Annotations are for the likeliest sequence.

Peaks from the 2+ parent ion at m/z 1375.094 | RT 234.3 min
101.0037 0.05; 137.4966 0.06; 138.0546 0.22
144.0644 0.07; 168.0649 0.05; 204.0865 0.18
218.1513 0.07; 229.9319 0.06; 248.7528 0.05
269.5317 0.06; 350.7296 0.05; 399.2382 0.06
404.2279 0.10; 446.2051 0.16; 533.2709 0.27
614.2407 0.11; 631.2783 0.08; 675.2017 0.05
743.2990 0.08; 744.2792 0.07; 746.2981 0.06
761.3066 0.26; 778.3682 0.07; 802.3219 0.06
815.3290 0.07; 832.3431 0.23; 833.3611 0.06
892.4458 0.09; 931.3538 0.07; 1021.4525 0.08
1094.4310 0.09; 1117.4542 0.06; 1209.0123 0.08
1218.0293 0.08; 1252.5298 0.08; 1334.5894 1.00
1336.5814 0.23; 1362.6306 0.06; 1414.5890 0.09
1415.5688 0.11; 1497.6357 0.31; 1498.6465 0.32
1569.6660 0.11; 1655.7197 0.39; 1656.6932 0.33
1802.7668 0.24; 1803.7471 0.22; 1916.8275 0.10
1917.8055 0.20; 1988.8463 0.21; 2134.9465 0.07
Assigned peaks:
y2	218.15
y3	404.23
int. PSNF	446.21
y4	533.27
b6	614.24
int. PSNFAN	631.28
b7-H2O	743.30
b7-NH3	744.28
b7	761.31
b8	832.34
y8	1021.45
y11	1334.59
b13	1414.59
y12	1497.64
y12 13C	1498.65
y14	1655.72
y16	1916.83
y18	2134.95
Top hit: EADPSNFANFSAYPSEEDMIEWAK selected as M+1, good, 85%; alternatively EADPSNFAN[Deamidated]FSAYPSEEDMIEWAK, speculative, 5%
A deamidated peptide is hard to tell from a heavier isotope of the unmodified one.
Modified residues: none | Formula: C122H170N28O43S | Explained intensity: 52% | Protein match: Epidermal growth factor receptor substrate 15 (EPS15, P42566) | Residues: 837-860 | Order not shown by the fragments: E1-N6, N9-F10, S11-A12, P14-E16, E17-I20, A23-K24

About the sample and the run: The sample material stems from Homo sapiens. Sample conditions: fraction: 04. Proteolytic enzyme: trypsin. Fragmentation technique: HCD.